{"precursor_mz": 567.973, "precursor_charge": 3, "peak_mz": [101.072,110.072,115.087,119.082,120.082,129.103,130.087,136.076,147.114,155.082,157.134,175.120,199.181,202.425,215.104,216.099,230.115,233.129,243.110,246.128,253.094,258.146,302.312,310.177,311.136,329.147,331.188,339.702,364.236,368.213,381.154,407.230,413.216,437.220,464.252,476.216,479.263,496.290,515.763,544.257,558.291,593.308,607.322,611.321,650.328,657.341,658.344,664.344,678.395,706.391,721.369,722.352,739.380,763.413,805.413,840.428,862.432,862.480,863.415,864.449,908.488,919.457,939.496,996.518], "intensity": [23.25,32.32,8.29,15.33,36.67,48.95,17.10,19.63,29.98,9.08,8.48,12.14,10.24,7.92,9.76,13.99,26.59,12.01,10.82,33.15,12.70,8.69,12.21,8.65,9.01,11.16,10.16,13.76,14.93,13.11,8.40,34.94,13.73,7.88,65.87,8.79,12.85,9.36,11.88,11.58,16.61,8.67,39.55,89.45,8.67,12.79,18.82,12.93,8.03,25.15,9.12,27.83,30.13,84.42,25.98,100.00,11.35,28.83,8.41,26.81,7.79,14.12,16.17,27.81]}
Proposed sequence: LLHDQVGVTQFGPYK, 0.99
Chemical formula: C79H120N20O22; Matched intensity: 67%; Bonds covered: 12 of 14; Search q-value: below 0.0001; Source protein: Coatomer subunit alpha (COPA, Q27954); Taxon: Bos taurus; Order taken from the database: L1-H3
Annotation:
* 101.072 = immonium Q
* 110.072 = immonium H
* 120.082 = immonium F
* 129.103 = y1-H2O
* 130.087 = y1-NH3
* 136.076 = immonium Y
* 147.114 = y1
* 155.082 = int(GP)
* 199.181 = a2
* 230.115 = int(TQ)
* 253.094 = int(HD)
* 258.146 = int(GVT)
* 310.177 = y2
* 364.236 = b3
* 381.154 = int(HDQ)
* 407.230 = y3
* 464.252 = y4
* 479.263 = b4
* 607.322 = b5
* 611.321 = y5
* 678.395 = a6
* 706.391 = b6
* 722.352 = y6-NH3
* 739.380 = y6
* 763.413 = b7
* 840.428 = y7
* 862.480 = b8
* 939.496 = y8
* 996.518 = y9

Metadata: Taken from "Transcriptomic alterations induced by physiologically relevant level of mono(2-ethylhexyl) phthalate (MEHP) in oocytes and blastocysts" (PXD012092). The sample was taken from Bos taurus. Sample details: material: in vitro matured oocytes (pool of 200). The digestion used trypsin. Recorded on Q Exactive.